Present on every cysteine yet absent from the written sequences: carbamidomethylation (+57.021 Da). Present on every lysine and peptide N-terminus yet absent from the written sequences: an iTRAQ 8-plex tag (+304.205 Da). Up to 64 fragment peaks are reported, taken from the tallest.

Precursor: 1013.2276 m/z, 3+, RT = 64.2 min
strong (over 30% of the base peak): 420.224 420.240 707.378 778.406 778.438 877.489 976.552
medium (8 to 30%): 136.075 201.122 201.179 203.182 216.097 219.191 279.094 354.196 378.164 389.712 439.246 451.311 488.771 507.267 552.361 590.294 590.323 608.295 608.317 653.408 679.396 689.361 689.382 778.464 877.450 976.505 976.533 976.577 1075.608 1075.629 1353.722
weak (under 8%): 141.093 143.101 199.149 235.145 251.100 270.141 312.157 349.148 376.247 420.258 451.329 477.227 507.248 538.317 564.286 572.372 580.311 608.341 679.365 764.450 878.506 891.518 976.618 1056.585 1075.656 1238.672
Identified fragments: b6 = 877.489; b4 = 707.378; b5 = 778.438; b1 = 420.240; b7 = 976.552; b3-H2O = 590.294; b3 = 608.317; y3 = 653.408; int VYD = 378.164; y2 = 552.361; y1 = 451.311; imm. Y = 136.075; int YD = 279.094; int TV = 201.122; b2 = 507.267; b4-H2O = 689.382; int TN = 216.097; b10 = 1353.722; b8 = 1075.629; int NSF = 349.148; int YD-CO = 251.100; int VVYD = 477.227; y5-H2O = 891.518; a3 = 580.311; y4-NH3 = 764.450; b9 = 1238.672; y6 = 1056.585
Peptide matches:
1) DSTVAVVVYDITNVNSFQQTTK (99%)
PTMs: only the fixed ones; Molecular formula: C120[13C]14H217N33[15N]2O44; Monoisotopic mass: 3036.6229 Da; Error: +12.5 ppm; Share of listed intensity explained: 53%; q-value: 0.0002; Neutral mass: 3036.661 Da

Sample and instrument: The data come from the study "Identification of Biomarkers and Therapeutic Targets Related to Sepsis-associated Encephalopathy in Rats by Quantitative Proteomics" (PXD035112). Sample origin: Rattus norvegicus. Sample conditions: strain: Sprague-Dawley; material: whole brain tissue; time: 24 h after surgery; mixed groups: cecal ligation and puncture sepsis and sham surgery. The digest was prepared with trypsin. Spectra were acquired on TripleTOF 5600.